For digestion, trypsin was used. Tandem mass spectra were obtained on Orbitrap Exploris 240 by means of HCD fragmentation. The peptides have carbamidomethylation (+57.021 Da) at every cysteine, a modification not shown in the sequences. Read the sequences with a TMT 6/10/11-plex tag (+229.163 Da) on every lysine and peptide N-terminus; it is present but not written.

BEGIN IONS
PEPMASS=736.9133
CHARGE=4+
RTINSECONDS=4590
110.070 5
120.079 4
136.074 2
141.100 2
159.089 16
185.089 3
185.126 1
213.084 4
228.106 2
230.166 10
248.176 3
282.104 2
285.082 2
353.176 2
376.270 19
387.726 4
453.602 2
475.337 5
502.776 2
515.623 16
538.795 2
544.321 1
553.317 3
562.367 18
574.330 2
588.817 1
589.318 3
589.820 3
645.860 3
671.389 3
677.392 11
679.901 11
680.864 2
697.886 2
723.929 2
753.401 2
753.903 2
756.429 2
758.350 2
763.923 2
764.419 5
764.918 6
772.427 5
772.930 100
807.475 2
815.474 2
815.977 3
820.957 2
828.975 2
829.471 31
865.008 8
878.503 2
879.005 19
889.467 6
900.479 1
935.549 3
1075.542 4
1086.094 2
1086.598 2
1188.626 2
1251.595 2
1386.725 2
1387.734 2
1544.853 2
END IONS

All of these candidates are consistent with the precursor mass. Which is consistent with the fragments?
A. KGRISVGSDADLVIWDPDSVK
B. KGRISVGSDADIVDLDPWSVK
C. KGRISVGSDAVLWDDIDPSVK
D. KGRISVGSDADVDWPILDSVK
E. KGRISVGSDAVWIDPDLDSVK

The answer is A.

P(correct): 0.99
Explained peaks:
b11(2+) 772.930
b12(2+) 829.471
y1 376.270
b13(2+) 879.005
y3 562.367
immonium W 159.089
b11(3+) 515.623
y4 677.392
b9(2+) 679.901
cleaved tag 230.166
y6 889.467
b11-NH3(2+) M+1 764.918
b11-NH3(2+) 764.419
y2 475.337
internal-DP 213.084
y7 1075.542
y5(2+) 387.726
b14(2+) 935.549
internal-DP-CO 185.089
b9-NH3(2+) 671.389
b12(3+) 553.317
b9(3+) 453.602
b16(2+) M+1 1086.598
b11-H2O(2+) 763.923
y8 1188.626
y5-H2O 756.429
b11 1544.853
b12-NH3(2+) 820.957
b16(2+) 1086.094